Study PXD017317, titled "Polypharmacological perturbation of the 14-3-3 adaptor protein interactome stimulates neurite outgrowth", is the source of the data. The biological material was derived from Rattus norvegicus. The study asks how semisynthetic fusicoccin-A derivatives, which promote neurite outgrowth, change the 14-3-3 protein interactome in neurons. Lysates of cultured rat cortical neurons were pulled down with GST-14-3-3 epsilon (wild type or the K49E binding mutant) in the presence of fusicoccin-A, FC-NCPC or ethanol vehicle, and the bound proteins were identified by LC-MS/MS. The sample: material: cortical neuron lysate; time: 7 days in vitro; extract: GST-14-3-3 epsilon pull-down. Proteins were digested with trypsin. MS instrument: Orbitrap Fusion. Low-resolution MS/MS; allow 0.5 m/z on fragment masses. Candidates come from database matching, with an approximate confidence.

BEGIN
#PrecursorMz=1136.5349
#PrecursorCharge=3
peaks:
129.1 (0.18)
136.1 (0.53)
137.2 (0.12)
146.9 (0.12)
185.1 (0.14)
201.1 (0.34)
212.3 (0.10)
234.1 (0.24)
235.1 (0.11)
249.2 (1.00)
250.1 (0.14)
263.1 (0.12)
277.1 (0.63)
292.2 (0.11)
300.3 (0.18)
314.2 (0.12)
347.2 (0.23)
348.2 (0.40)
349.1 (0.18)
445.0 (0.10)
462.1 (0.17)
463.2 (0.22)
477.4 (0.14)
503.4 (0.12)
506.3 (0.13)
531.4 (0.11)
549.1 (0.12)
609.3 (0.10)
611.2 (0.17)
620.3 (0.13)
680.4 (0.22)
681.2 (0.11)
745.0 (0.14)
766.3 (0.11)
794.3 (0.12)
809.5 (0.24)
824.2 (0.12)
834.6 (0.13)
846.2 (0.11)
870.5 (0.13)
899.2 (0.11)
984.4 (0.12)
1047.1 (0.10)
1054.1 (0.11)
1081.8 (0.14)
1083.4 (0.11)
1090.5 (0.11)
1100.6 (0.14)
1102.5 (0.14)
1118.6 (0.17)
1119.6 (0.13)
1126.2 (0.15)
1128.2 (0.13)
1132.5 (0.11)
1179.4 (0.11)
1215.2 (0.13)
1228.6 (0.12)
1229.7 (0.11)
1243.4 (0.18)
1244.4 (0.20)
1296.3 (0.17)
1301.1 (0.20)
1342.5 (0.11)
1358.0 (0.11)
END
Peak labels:
- a2, 249.2
- b2, 277.1
- imm(Y), 136.1
- b3, 348.2
- y7, 809.5
- y2, 234.1
- y3, 347.2
- y6, 680.4
- y23++, 1301.1
- y1-H2O, 129.1
- y4, 462.1
- y9, 1100.6
- b4, 477.4
- y21++, 1215.2
- y1, 146.9
- y11, 1228.6
- y11 iso1, 1229.7
- y9-NH3, 1083.4
- y6 iso1, 681.2
- b19++, 1090.5
- y5, 609.3
Rank 1: YLAEVAC[+57.0215]GDDRKQTIENSQ[+0.9840]GAYQEAFDISK, very weak / YLAEVAC[+57.0215]GDDRKQTIENSQGAYQEAFDISK picked at isotope +1, very weak / YLAEVAC[+57.0215]GDDRKQ[+0.9840]TIENSQGAYQEAFDISK, very weak / YLAEVAC[+57.0215]GDDRKQTIEN[+0.9840]SQGAYQEAFDISK, very weak
From protein: 14-3-3 protein theta (Ywhaq, P68255)
Protein positions: 128-157